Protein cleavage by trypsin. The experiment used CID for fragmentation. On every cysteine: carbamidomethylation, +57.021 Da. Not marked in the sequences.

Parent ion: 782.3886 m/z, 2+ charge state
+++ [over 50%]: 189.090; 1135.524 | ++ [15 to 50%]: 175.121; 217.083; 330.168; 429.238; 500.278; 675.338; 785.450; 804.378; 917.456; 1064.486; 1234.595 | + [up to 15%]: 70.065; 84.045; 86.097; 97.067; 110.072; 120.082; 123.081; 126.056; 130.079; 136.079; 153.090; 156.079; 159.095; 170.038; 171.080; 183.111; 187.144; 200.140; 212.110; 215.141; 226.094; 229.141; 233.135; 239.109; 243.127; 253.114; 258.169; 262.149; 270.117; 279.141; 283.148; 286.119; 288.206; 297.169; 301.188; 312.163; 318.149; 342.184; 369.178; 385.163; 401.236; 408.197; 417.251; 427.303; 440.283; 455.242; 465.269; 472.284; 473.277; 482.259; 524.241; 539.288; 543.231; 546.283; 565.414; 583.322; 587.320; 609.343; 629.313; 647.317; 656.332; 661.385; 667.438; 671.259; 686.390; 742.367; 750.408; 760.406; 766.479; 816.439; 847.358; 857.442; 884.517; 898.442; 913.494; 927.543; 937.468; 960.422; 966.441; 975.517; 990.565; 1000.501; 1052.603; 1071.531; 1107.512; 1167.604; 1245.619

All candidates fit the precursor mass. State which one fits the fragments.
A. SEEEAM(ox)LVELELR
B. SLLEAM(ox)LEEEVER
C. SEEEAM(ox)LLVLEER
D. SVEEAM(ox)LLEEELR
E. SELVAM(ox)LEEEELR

The answer is E.

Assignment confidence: 99%
Labelled peaks: 175.121 is y1 +R, 288.206 is y2 +L, 417.251 is y3 +E, 546.283 is y4 +E, 675.338 is y5 +E, 804.378 is y6 +E, 917.456 is y7 +L, 1064.486 is y8 +M(ox), 1135.524 is y9 +A, 1234.595 is y10 +V, 217.083 is b2 +SE, 330.168 is b3 +L, 429.238 is b4 +V, 500.278 is b5 +A, 647.317 is b6 +M(ox), 760.406 is b7 +L, 1000.501 is y8-64, 524.241 is y8-17^2, 312.163 is b3-18, 482.259 is b5-18, 629.313 is b6-18, 742.367 is b7-18, 189.090 is a2, 472.284 is a5, 318.149 is int(VAM(ox)), 84.045 is immonium E-18, 86.097 is immonium L/I